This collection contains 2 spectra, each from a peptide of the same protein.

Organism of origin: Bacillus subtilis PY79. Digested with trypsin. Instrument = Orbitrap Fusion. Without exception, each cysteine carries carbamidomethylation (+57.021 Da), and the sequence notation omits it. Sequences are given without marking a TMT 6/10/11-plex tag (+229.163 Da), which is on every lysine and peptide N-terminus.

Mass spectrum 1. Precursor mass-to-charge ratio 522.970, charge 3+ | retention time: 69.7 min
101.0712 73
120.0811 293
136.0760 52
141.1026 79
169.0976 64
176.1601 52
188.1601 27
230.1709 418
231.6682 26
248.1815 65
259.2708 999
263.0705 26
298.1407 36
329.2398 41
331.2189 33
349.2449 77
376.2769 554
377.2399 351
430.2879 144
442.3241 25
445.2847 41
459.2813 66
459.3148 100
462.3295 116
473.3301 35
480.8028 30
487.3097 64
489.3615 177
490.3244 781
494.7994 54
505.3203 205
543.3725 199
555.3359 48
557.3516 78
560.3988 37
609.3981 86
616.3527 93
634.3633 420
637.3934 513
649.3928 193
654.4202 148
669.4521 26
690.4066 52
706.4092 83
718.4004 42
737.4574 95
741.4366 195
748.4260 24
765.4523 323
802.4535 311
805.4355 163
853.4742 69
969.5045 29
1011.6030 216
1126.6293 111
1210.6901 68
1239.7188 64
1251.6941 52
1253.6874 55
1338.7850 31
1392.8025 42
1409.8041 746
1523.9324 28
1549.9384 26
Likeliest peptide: TVIM[+15.9949]DLCIK
Assignment confidence: 0.98
Marked peaks:
intact tag 230.1709
b1 331.2189
y1 376.2769
b2 430.2879
y2 489.3615
b3 543.3725
y3 649.3928
b4 690.4066
b5-CH4SO 741.4366
b5 805.4355
Likely co-fragmented peptide: FIFQPAEEK (3+, m/z 522.97): b2 490.3244, y2 505.3203, y3 634.3633, b3 637.3934, b4 765.4523, y5 802.4535

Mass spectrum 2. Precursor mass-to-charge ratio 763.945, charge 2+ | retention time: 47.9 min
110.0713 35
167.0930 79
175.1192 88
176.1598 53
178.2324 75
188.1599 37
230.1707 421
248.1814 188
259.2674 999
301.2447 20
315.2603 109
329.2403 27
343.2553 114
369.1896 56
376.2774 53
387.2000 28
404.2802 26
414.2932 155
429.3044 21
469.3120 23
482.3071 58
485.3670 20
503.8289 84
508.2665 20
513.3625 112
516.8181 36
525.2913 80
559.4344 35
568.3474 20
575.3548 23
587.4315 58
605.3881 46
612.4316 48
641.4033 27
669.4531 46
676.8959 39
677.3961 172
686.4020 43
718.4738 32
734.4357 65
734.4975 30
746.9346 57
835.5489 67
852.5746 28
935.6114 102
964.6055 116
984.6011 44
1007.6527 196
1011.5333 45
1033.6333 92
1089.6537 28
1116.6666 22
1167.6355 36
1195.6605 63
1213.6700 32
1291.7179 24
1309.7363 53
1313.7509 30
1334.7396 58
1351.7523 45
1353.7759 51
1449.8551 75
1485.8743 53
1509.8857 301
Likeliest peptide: IAVVGLSDRPDR
Assignment confidence: 0.99
Marked peaks:
y1 175.1192
intact tag 230.1707
a1 315.2603
b1 343.2553
y3-H2O 369.1896
y3 387.2000
b2 414.2932
a3 485.3670
b3 513.3625
y4-H2O 525.2913
b4 612.4316
b5 669.4531
b11²⁺ 676.8959
b8 984.6011

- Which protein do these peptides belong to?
  Uncharacterized protein YneT (yneT, Q45065).

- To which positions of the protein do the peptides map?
  IAVVGLSDRPDR (19-30), TVIMDLCIK (120-128).

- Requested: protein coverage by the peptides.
  They account for 21 of the protein's 135 residues (16%).